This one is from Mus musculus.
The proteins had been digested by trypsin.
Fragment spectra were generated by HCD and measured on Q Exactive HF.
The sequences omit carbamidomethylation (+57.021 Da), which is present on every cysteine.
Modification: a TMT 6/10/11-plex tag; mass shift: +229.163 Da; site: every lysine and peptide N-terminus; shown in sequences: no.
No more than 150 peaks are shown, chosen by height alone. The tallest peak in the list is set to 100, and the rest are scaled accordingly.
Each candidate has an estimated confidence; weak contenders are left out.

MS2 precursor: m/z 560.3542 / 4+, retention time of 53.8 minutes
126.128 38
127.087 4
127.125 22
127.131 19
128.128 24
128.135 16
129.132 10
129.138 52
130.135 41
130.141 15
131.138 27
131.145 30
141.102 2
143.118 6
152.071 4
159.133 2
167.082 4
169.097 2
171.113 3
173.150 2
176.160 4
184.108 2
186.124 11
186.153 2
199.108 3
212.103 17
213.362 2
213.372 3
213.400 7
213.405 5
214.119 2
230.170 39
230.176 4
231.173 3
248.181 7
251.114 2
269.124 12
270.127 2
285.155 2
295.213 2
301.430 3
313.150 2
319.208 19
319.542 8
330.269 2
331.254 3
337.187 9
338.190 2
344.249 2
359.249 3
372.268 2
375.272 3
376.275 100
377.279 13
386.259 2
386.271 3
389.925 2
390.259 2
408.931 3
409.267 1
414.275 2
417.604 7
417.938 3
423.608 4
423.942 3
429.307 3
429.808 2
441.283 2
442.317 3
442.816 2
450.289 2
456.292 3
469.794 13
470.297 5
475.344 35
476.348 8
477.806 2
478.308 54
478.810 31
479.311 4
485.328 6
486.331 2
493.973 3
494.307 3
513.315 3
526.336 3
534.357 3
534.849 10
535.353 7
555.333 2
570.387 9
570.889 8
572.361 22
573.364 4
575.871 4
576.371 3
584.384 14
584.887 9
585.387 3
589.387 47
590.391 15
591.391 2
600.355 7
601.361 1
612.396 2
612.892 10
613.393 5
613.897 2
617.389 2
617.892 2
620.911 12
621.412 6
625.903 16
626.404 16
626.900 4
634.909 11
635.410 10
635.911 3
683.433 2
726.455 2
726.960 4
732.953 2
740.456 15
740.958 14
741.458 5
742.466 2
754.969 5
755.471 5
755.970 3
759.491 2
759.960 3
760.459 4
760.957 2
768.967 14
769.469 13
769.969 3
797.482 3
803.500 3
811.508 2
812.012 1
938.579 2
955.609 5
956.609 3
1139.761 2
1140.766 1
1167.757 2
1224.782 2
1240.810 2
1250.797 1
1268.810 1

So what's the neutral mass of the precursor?
By the relation M = (m/z − 1.00728) × 4, M is 2237.388 Da.

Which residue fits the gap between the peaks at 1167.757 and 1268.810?
gap=101.053; residue=threonine (T); residue mass=101.048

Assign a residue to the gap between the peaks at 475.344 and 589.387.
Between the peaks lies a gap of 114.043, matching asparagine (N), for which the residue mass is 114.043.

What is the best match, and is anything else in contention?
#1 RKPDIVTPNGLNVK (0.99)

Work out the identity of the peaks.
y1 at 376.275 | b4^2 at 478.308 | tag reporter at 129.138 | y3 at 589.387 | tag reporter at 130.135 | cleaved tag at 230.170 | tag reporter at 126.128 | y2 at 475.344 | b4^2 13C at 478.810 | tag reporter at 131.145 | tag reporter at 131.138 | tag reporter at 128.128 | tag reporter at 127.125 | y3-NH3 at 572.361 | b4^3 at 319.208 | tag reporter at 127.131 | int PN at 212.103 | b7-H2O^2 at 625.903 | b7-H2O^2 13C at 626.404 | tag reporter at 128.135 | y3 13C at 590.391 | b9^2 at 740.456 | tag reporter at 130.141 | b9^2 13C at 740.958 | b10^2 at 768.967 | b6^2 at 584.384 | y1 13C at 377.279 | b10^2 13C at 769.469 | b4-NH3^2 at 469.794 | int PNG at 269.124 | int NV-CO at 186.124 | b7^2 at 634.909 | tag reporter at 129.132 | b5^2 at 534.849 | b7^2 13C at 635.410 | b6^2 13C at 584.887 | y2 13C at 476.348 | b4^3 13C at 319.542 | b5^2 13C at 535.353 | int GL-CO at 143.118 | b4 at 955.609 | b9^2 13C2 at 741.458 | b4-NH3^2 13C at 470.297 | y3-NH3 13C at 573.364 | b10-NH3^2 at 760.459 | b7^3 at 423.608 | b4^2 13C2 at 479.311 | b6-NH3^2 at 575.871 | b5-NH3^2 at 526.336 | b9^3 at 493.973 | b7^2 13C2 at 635.911 | b10^2 13C2 at 769.969 | int GL at 171.113 | cleaved tag 13C at 231.173 | int TP at 199.108 | b1 at 386.271 | b6-NH3^2 13C at 576.371 | b4 13C at 956.609 | b7^3 13C at 423.942 | y1-NH3 at 359.249 | b9^3 13C at 494.307 | b6^2 13C2 at 585.387 | b10-H2O^2 at 759.960 | b10-NH3^2 13C at 760.957 | y5 at 759.491 | b4-NH3 at 938.579 | int TPN at 313.150 | a6 at 1139.761 | b6^3 at 389.925 | b2^2 at 372.268 | a7 at 1240.810 | y3 13C2 at 591.391 | int PN-CO at 184.108 | int NGL at 285.155 | b6^3 13C at 390.259 | int PNG 13C at 270.127 | b6 at 1167.757 | int NV at 214.119 | b8^2 at 683.433 | b7 at 1268.810 | b7-H2O at 1250.797 | a6 13C at 1140.766

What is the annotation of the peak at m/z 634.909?
You are looking at b7^2 at m/z 634.909, which corresponds to the first 7 residues (RKPDIVT), charge 2+.